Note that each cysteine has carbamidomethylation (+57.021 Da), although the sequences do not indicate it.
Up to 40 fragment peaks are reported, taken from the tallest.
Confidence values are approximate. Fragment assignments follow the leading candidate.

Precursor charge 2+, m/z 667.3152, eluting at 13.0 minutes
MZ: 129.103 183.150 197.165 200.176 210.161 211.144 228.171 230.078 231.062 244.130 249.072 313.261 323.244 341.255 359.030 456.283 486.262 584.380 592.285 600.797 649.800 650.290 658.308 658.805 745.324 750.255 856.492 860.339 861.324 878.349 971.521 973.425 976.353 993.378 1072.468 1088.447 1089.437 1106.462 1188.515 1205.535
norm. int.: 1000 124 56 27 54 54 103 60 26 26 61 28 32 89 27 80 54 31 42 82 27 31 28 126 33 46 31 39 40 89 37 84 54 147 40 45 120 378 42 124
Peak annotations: a2 at 200.176 | b2-H2O at 210.161 | b2-NH3 at 211.144 | b2 at 228.171 | internal ND at 230.078 | y2-H2O at 231.062 | internal DK at 244.130 | y2 at 249.072 | a3 at 313.261 | b3-H2O at 323.244 | b3 at 341.255 | b4 at 456.283 | b9(2+) at 486.262 | b5 at 584.380 | b11-NH3(2+) at 592.285 | b11(2+) at 600.797 | prec-H2O(2+) at 658.308 | prec-NH3(2+) at 658.805 | y7 at 750.255 | b8 at 856.492 | y8-H2O at 860.339 | y8-NH3 at 861.324 | y8 at 878.349 | b9 at 971.521 | y9-NH3 at 976.353 | y9 at 993.378 | y10-H2O at 1088.447 | y10-NH3 at 1089.437 | y10 at 1106.462 | y11-NH3 at 1188.515 | y11 at 1205.535
Call: KVIDKTGNDNDD [0.99]
Modified residues: none; Precursor mass error: +0.1 ppm; Cleavages seen: 9 of 11; From protein: Prothrombin (f2, A0A8C4GZK5); Position in protein: 608-619; Taxon: Dicentrarchus labrax; Neutral mass: 1332.616 Da

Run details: Source organism: Dicentrarchus labrax. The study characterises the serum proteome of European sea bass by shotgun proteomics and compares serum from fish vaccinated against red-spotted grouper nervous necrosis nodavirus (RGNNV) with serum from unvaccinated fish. Experimental condition: material: blood serum. The digest was prepared with trypsin. MS used: Orbitrap Exploris 480.